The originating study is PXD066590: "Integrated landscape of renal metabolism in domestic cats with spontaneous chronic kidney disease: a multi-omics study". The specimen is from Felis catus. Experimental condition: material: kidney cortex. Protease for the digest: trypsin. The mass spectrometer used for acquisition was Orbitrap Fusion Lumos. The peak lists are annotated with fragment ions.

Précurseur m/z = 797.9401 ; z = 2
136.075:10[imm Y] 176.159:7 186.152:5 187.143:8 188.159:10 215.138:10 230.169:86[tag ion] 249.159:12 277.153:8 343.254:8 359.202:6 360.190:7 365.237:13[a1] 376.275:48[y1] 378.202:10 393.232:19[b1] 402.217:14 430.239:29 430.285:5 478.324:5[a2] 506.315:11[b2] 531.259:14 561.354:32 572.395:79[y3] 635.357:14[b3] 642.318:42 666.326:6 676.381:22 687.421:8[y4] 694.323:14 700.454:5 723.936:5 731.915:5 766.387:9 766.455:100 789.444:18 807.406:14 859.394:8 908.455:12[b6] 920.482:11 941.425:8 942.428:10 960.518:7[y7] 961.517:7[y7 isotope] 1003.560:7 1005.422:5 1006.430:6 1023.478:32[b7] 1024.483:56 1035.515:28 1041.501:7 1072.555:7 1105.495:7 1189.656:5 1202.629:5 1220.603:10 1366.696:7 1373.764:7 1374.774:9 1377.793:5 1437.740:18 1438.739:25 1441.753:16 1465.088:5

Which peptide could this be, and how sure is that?
[TMT6plex]-YLEGTDDPVK[TMT6plex] - 99%

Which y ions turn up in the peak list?
y1, y3, y4 and y7.

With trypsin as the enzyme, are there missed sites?
There are none.

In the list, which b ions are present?
b1, b2, b3, b6 and b7.